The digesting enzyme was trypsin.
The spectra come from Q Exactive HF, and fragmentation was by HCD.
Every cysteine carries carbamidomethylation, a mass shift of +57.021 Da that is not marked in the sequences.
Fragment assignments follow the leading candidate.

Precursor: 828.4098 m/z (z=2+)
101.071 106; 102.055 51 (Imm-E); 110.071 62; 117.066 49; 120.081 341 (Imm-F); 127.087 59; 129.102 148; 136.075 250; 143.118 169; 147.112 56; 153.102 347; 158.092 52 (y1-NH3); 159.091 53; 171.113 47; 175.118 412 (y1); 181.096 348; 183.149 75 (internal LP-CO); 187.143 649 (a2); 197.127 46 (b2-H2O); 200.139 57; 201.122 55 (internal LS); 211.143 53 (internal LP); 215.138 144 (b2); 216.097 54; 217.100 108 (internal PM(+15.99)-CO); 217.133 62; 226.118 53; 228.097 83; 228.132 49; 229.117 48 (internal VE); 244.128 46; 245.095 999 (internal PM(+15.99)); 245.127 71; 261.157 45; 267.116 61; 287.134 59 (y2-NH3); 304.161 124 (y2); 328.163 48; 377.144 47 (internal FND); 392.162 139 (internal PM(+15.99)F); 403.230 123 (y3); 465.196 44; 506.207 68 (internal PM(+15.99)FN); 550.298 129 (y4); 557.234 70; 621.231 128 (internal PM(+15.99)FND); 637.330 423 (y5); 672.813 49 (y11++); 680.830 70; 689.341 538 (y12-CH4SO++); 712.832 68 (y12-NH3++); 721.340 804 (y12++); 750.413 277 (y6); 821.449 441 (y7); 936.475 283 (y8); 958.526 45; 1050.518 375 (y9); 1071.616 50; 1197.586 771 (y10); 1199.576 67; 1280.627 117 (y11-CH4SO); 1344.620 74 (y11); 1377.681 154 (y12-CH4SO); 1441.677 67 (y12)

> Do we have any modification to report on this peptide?
Yes, it carries oxidation on M4.

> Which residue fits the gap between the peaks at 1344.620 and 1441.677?
The distance between the peaks is 97.057, which fits the residue mass of proline (P), 97.053.

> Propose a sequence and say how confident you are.
TLPM(+15.99)FNDALSFVER
Certainty: 0.99

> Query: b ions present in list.
b2.

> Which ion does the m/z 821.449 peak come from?
m/z 821.449, ion y7, the last 7 residues (ALSFVER), charge 1+.

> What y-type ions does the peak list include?
y1, y2, y3, y4, y5, y6, y7, y8, y9, y10, y11 and y12.

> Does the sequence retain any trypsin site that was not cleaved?
None were missed.